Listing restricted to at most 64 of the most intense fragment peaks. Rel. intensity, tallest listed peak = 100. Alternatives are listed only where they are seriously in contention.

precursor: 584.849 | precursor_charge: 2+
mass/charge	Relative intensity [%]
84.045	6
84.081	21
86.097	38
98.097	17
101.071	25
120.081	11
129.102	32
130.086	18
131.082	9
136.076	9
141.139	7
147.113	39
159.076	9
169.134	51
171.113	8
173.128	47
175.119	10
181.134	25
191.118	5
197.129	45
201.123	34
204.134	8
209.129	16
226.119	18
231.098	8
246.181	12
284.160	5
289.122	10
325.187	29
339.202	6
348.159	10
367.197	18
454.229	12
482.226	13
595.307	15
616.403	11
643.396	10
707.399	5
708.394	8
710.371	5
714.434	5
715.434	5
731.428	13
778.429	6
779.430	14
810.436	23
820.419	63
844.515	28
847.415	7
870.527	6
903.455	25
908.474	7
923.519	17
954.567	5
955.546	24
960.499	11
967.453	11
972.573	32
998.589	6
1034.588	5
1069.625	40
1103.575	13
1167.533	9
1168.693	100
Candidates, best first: unassigned
Neutral mass: 1167.683 Da

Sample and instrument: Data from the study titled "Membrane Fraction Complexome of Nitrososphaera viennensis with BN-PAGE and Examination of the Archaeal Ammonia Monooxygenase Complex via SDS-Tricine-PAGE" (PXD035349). Origin (species): Nitrososphaera viennensis EN76. The sample: strain: EN76; material: membrane fraction; medium: freshwater medium with ammonium chloride and pyruvate; setting: continuous bioreactor culture; extract: n-dodecyl-beta-D-maltoside solubilised membrane proteins, gel bands. Proteins were cut into peptides with trypsin. The measurements were made on Q Exactive HF. Charge deconvolution was applied to those fragments whose charge was readable.